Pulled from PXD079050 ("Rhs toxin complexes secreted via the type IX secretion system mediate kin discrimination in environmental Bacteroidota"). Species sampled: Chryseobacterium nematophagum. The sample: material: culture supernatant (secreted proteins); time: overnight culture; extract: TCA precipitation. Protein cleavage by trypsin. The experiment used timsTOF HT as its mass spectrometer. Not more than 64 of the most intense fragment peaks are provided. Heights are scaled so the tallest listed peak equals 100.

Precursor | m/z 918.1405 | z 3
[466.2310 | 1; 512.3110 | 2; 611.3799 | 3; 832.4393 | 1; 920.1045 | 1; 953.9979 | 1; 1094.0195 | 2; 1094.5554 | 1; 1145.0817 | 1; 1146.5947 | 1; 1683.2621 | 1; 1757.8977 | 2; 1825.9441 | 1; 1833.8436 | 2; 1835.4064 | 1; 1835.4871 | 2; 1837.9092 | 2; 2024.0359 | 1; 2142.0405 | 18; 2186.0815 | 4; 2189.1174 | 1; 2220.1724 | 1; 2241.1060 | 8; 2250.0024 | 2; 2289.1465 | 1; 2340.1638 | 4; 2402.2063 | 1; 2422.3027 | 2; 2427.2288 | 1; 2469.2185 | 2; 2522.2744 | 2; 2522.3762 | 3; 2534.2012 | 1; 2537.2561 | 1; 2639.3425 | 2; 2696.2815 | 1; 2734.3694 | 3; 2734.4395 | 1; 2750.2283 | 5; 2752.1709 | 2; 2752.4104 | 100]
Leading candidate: LGLQ[Deamidated]VVPFDAANSSVNKGESLYDTVK (prob. 60%)
Neutral mass: 2751.400 Da
Fragment ions: 512.3110 -> b5, 611.3799 -> b6, 2142.0405 -> y20, 2241.1060 -> y21, 2340.1638 -> y22, 2469.2185 -> y23, 2639.3425 -> y25, 2752.4104 -> p